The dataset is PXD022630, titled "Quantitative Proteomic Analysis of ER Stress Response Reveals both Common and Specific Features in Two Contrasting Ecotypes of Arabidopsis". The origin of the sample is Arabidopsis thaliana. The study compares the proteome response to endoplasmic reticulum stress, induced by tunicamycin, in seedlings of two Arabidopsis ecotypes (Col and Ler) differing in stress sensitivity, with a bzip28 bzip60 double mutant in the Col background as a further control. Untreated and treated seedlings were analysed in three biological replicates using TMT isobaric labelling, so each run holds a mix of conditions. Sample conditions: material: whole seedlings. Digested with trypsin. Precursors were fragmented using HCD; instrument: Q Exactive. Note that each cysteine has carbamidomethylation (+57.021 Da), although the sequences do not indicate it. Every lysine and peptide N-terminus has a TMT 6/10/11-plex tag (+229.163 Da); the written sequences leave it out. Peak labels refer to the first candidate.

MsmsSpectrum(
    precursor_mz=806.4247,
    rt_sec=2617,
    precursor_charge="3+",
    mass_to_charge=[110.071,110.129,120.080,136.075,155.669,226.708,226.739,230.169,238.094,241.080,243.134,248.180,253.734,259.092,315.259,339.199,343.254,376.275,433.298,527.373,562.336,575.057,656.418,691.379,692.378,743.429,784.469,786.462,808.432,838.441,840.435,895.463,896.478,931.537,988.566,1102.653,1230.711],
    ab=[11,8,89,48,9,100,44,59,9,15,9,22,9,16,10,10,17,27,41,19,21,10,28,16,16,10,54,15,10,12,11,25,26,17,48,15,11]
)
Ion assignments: {"376.28": "y(1) +K", "433.30": "y(2) +G", "562.34": "y(3) +E", "691.38": "y(4) +E", "838.44": "y(5) +F", "895.46": "y(6) +G", "343.25": "b(1) +I", "527.37": "b(3) +LA", "656.42": "b(4) +E", "784.47": "b(5) +Q", "931.54": "b(6) +F", "988.57": "b(7) +G", "1230.71": "b(9) +IE", "315.26": "a(1)", "241.08": "int(EE-H2O)", "243.13": "int(IE)", "259.09": "int(EE)", "120.08": "imm(F)", "136.08": "imm(Y)", "230.17": "intact tag", "896.48": "y(6) M+1"}
Putative IDs:
* ILAEQFGIEEYGFEEGK	99%
Modifications: only the fixed ones | Bonds covered: 13 of 16 | Neutral mass: 2416.252 Da | Residues whose order the peaks leave open: L2-A3, I8-E9, E10-Y11